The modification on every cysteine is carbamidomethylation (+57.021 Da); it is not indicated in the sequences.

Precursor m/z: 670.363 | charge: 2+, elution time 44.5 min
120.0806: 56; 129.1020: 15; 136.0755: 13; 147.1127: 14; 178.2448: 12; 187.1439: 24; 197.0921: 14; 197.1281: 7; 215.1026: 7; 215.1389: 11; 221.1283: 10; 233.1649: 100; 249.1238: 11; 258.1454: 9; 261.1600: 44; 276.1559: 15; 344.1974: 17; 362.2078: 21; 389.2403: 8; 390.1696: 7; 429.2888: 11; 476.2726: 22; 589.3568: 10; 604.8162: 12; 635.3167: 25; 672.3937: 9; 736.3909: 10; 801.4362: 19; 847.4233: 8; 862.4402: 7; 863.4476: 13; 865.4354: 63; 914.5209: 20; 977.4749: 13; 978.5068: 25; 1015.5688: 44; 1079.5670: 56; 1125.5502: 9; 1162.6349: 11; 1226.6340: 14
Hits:
* IFTIEM(+15.99)LSIEK 99%
Mods: oxidation on M6; Chemical formula: C61H102N12O19S; Cleavages seen: 10 of 10; Order not fixed by the main ion series: none
Fragment matches: y1 at 147.11 | y2 at 276.16 | y3 at 389.24 | y4 at 476.27 | y5 at 589.36 | y6 at 736.39 | y7 at 865.44 | y9 at 1079.57 | y10 at 1226.63 | b2 at 261.16 | b3 at 362.21 | y1-H2O at 129.10 | y2-H2O at 258.15 | y6-CH4SO at 672.39 | y7-CH4SO at 801.44 | y7-H2O at 847.42 | y8-CH4SO at 914.52 | y9-CH4SO at 1015.57 | y10-CH4SO at 1162.63 | y10-H2O 2+ at 604.82 | b3-H2O at 344.20 | a2 at 233.16 | TI-CO internal at 187.14 | TI-H2O internal at 197.13 | TI internal at 215.14 | FT-CO internal at 221.13 | FT internal at 249.12 | IEM(+15.99) internal at 390.17 | imm(F) at 120.08

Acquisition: Sample from Prevotella intermedia ATCC 25611 = DSM 20706. Proteins were proteolysed with trypsin. The peptides were measured on Orbitrap Fusion Lumos.